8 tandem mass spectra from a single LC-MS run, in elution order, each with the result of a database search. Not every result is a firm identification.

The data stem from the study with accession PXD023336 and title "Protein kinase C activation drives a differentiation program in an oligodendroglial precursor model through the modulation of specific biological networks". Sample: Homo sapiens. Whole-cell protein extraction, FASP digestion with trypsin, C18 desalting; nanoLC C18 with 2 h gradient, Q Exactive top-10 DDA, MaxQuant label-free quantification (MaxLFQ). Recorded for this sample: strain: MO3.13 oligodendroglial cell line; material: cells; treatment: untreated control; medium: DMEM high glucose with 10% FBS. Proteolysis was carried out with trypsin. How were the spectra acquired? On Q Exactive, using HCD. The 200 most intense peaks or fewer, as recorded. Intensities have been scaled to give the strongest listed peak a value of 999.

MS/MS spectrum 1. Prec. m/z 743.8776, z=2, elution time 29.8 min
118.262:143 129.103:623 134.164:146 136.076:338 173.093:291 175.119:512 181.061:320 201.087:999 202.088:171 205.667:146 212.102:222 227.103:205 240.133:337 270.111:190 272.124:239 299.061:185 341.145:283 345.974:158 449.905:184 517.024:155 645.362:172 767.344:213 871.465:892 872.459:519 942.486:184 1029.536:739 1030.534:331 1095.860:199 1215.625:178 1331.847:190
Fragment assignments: 173.093 = a2, 175.119 = y1, 201.087 = b2, 227.103 = int. PQ(deam), 272.124 = b3, 341.145 = b4-H2O, 645.362 = y6, 871.465 = y8, 942.486 = y9, 1029.536 = y10, 1030.534 = y10 13C, 1215.625 = y12
Candidate peptides:
1. AEASVSAPQ(deam)ATVQAR, probability 0.90
2. AEASVSAPQATVQ(deam)AR, probability 0.05
The fragments leave the site open.
Mods: deamidation on Q9; Chemical formula: C61H103N19O24; Intensity explained: 53%; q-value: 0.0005; Protein's organism: Homo sapiens

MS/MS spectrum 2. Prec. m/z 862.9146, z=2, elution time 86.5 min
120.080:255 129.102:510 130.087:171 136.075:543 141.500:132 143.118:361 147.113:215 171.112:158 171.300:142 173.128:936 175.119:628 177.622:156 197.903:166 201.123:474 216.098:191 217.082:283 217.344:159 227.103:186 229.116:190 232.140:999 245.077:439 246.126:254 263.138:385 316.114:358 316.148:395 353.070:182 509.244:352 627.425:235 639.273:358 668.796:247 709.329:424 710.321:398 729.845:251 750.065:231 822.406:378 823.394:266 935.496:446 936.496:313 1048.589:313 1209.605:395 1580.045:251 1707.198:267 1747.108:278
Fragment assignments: 136.075 = Y immonium, 173.128 = a2, 175.119 = y1, 201.123 = b2, 217.082 = int. DE-CO, 232.140 = y2, 245.077 = int. DE, 316.114 = int. DEA, 316.148 = b3, 509.244 = y4, 709.329 = y6, 822.406 = y7, 935.496 = y8, 936.496 = y8 13C, 1048.589 = y9
Candidate peptides:
1. TVDEAC(cam)LLLAEYNGR picked at isotope +1, probability 0.20
2. TVDEAC(cam)LLLAEYN(deam)GR, probability 0.05
The 1 Da shift has two readings: isotope or deamidation.

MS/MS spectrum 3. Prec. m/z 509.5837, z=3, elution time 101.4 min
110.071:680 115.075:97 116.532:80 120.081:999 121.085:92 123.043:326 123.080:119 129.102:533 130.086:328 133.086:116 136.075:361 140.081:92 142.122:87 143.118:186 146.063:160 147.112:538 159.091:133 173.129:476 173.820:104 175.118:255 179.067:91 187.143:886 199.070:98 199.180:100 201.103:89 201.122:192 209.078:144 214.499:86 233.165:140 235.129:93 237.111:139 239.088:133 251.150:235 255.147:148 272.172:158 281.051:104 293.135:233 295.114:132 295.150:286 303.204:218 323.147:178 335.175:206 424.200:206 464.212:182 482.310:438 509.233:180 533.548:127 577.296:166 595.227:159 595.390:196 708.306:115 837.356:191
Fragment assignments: 129.102 = y1-H2O, 130.086 = y1-NH3, 147.112 = y1, 187.143 = a2, 335.175 = y3, 464.212 = y4, 577.296 = y5, 595.227 = b5, 708.306 = b6, 837.356 = b7
Candidate peptides:
1. TLNDELEIIEGMK with a sodium ion in place of a proton (+21.982 Da) (unlocalised), probability 0.90
Protein's organism: Homo sapiens

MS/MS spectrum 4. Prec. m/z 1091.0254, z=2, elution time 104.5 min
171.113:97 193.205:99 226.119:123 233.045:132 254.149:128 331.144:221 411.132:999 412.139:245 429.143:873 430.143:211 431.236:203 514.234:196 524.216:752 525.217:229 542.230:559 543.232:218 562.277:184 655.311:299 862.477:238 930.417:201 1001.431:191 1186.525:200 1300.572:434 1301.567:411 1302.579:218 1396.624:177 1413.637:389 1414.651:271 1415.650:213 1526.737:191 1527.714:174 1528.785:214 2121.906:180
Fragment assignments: 331.144 = int. MAQ, 411.132 = b4-H2O, 412.139 = b4-H2O 13C, 429.143 = b4, 430.143 = b4 13C, 431.236 = y4, 514.234 = a5, 524.216 = b5-H2O, 525.217 = b5-H2O 13C, 542.230 = b5, 543.232 = b5 13C, 562.277 = y5, 655.311 = b6, 930.417 = y8, 1001.431 = y9, 1186.525 = y11, 1300.572 = y12, 1301.567 = y12 13C, 1302.579 = y12 13C2, 1396.624 = y13-NH3, 1413.637 = y13, 1414.651 = y13 13C, 1415.650 = y13 13C2, 1526.737 = y14
Candidate peptides:
1. C(pyrocam)SPTLLLLNGQAAC(cam)HMAQGR, probability 0.70

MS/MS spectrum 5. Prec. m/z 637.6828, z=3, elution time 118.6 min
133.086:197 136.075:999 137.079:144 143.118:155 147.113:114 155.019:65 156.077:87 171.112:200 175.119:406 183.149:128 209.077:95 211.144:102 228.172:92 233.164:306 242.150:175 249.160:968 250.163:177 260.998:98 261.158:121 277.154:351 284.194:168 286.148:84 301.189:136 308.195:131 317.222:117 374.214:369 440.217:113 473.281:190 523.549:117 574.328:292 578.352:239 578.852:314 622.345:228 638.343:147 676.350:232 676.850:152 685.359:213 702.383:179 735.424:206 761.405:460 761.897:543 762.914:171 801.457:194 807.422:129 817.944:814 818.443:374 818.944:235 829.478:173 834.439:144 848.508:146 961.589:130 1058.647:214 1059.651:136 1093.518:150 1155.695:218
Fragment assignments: 136.075 = Y immonium, 137.079 = Y immonium 13C, 143.118 = int. IG-CO, 171.112 = int. IG, 175.119 = y1, 242.150 = int. GLA, 249.160 = a2, 250.163 = a2 13C, 277.154 = b2, 284.194 = int. IGL, 286.148 = y2-NH3, 374.214 = y3, 473.281 = y4, 574.328 = y5, 676.350 = y13(2+), 676.850 = y13(2+) 13C, 685.359 = y6-NH3, 702.383 = y6, 761.405 = y15(2+), 801.457 = y7, 817.944 = y16(2+), 818.443 = y16(2+) 13C, 818.944 = y16(2+) 13C2, 1093.518 = y10-NH3
Candidate peptides:
1. LYIGLAGLATDVQTVAQR and a sodium ion in place of a proton (+21.982 Da), position not fixed by the fragments, probability 0.90
Protein's organism: Homo sapiens

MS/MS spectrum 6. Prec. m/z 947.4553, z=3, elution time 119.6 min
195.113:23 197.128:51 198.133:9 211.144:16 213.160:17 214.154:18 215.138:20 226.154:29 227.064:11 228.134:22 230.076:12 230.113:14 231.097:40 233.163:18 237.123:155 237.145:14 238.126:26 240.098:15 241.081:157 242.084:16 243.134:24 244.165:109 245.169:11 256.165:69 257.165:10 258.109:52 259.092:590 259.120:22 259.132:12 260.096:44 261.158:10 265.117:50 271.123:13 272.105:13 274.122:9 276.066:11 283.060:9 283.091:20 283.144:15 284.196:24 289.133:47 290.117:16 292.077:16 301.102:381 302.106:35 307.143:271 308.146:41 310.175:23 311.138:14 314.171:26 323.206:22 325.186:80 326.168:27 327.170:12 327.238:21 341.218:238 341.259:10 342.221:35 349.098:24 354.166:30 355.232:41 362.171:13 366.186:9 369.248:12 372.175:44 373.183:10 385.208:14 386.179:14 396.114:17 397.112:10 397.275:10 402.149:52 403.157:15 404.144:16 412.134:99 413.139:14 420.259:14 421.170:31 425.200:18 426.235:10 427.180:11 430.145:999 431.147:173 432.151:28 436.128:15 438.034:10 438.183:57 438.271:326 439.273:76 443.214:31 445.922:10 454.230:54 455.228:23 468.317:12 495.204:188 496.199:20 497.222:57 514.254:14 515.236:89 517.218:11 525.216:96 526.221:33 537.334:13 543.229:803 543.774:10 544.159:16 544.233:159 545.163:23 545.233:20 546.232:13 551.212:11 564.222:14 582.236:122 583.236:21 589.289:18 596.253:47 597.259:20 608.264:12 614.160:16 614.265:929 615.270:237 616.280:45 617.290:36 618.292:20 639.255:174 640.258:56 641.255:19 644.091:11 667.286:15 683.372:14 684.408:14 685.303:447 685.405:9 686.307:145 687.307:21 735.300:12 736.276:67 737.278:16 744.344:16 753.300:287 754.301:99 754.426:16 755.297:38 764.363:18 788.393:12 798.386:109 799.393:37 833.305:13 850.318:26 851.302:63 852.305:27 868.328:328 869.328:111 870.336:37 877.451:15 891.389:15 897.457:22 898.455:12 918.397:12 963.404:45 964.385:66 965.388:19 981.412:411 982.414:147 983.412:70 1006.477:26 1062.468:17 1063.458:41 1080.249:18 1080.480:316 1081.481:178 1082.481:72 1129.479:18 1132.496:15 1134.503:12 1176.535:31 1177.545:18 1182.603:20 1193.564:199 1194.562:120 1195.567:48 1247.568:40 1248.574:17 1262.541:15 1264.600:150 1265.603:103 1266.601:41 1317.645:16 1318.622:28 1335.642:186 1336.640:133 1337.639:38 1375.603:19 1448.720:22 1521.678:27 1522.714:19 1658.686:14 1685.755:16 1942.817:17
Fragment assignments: 284.196 = int. AVL, 289.133 = y2-H2O, 290.117 = y2-NH3, 307.143 = y2, 308.146 = y2 13C, 349.098 = int. GMC(cam), 355.232 = int. LQL, 362.171 = int. LTM(ox), 436.128 = int. SGMC(cam), 438.183 = y3, 495.204 = y4, 564.222 = y5-H2O, 582.236 = y5, 583.236 = y5 13C, 639.255 = y6, 640.258 = y6 13C, 641.255 = y6 13C2, 736.276 = y7-NH3, 737.278 = y7-NH3 13C, 753.300 = y7, 754.301 = y7 13C, 755.297 = y7 13C2, 850.318 = y8-H2O, 851.302 = y8-NH3, 852.305 = y8-NH3 13C, 868.328 = y8, 869.328 = y8 13C, 870.336 = y8 13C2, 963.404 = y9-H2O, 964.385 = y9-NH3, 965.388 = y9-NH3 13C, 981.412 = y9, 982.414 = y9 13C, 983.412 = y9 13C2, 1062.468 = y10-H2O, 1063.458 = y10-NH3, 1080.480 = y10, 1081.481 = y10 13C, 1082.481 = y10 13C2, 1176.535 = y11-NH3, 1177.545 = y11-NH3 13C, 1193.564 = y11, 1194.562 = y11 13C, 1195.567 = y11 13C2, 1375.603 = b12
Candidate peptides:
1. ALQLNELTM(ox)DDDTAVLVIDNGSGMC(cam)K picked at isotope +1, probability 0.85
Mods: oxidation on M9 and carbamidomethylation on C25; Chemical formula: C116H195N31O45S3; Intensity explained: 30%; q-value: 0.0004

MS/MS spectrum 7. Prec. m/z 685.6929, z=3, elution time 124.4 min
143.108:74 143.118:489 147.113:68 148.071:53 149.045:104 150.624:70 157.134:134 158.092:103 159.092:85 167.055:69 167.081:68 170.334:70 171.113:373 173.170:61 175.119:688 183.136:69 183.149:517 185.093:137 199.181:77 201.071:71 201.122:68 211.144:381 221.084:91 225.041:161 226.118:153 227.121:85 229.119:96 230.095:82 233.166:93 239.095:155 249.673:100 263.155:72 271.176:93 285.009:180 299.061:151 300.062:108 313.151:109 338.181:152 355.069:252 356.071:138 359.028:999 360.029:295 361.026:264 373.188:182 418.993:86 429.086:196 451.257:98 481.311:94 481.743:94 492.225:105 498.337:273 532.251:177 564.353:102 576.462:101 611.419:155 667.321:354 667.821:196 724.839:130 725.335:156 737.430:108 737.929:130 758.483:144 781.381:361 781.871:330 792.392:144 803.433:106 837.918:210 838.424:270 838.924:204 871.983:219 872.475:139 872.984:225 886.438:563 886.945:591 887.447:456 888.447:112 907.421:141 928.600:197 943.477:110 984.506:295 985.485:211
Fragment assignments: 143.118 = a2, 158.092 = y1-NH3, 171.113 = b2, 175.119 = y1, 338.181 = y2, 564.353 = y4, 724.839 = y11(2+), 725.335 = y11(2+) 13C, 781.381 = y12(2+), 837.918 = y13(2+), 838.424 = y13(2+) 13C, 838.924 = y13(2+) 13C2, 886.438 = y14(2+), 886.945 = y14(2+) 13C, 887.447 = y14(2+) 13C2, 984.506 = y7
Candidate peptides:
1. AVLPLLDAQQPC(cam)YLLYR with a sodium ion in place of a proton (+21.982 Da); the site is not settled, probability 0.90
Protein's organism: Homo sapiens

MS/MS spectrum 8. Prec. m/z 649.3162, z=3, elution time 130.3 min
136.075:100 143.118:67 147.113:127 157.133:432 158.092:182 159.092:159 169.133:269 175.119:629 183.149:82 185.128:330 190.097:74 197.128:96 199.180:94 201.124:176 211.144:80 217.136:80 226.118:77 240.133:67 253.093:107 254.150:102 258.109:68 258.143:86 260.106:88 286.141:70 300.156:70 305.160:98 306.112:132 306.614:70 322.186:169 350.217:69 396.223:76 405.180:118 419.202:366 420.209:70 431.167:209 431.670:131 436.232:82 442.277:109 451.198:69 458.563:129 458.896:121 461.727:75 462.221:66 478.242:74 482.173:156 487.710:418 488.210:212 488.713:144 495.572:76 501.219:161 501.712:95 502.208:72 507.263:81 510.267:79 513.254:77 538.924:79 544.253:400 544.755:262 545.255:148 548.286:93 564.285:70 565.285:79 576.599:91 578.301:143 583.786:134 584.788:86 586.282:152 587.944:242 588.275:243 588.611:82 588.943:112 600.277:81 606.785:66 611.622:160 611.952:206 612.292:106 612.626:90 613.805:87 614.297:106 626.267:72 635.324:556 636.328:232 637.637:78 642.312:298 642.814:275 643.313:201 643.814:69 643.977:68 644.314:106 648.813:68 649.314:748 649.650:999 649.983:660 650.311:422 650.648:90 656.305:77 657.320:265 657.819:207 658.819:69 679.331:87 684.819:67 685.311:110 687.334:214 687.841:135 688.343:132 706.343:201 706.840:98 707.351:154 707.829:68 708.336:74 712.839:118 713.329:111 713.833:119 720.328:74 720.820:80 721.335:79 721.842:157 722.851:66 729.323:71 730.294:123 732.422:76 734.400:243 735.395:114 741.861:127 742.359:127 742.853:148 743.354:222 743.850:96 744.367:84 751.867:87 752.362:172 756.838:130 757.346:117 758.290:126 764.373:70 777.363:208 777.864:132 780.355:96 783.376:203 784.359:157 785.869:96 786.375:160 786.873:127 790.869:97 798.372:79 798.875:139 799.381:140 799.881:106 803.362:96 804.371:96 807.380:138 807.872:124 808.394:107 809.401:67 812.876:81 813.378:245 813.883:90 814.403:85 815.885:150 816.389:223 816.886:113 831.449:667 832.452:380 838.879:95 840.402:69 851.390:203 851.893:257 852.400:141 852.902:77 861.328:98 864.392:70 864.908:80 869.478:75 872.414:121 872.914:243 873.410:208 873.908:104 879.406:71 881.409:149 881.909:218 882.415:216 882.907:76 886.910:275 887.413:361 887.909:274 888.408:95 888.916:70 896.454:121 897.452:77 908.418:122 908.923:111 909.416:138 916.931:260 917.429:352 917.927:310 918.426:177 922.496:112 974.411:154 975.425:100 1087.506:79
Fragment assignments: nothing assigned
Candidate peptides: unknown